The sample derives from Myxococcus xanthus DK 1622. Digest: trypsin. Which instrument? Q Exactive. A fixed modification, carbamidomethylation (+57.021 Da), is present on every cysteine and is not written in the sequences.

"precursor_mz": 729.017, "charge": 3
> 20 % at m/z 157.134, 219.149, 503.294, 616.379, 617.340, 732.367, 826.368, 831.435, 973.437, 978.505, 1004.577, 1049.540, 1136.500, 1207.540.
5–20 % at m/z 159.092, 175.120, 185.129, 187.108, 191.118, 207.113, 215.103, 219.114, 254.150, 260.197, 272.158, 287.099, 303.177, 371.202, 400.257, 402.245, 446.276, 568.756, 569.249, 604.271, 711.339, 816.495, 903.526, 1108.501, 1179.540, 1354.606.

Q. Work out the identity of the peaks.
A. 260.20 [y2 +LK], 446.28 [y3 +W], 617.34 [y5 +GN], 732.37 [y6 +N(deam)], 831.44 [y7 +V], 978.51 [y8 +F], 1049.54 [y9 +A], 215.10 [b2 +DV], 371.20 [b3 +R], 711.34 [b6 +PQD], 826.37 [b7 +D], 973.44 [b8 +F], 1136.50 [b9 +Y], 568.76 [b9 2+], 1207.54 [b10 +A], 604.27 [b10 2+], 1354.61 [b11 +F], 187.11 [a2], 1108.50 [a9], 1179.54 [a10], 191.12 [int(AF-CO)], 219.11 [int(AF)], 287.10 [int(N(deam)GN)], 159.09 [immonium W]

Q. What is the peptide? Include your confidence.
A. DVRPQDDFYAFVN(deam)GNWLK
Confidence: 0.98

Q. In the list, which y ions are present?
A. y2, y3, y5, y6, y7, y8 and y9.

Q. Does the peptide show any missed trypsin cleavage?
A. None were missed.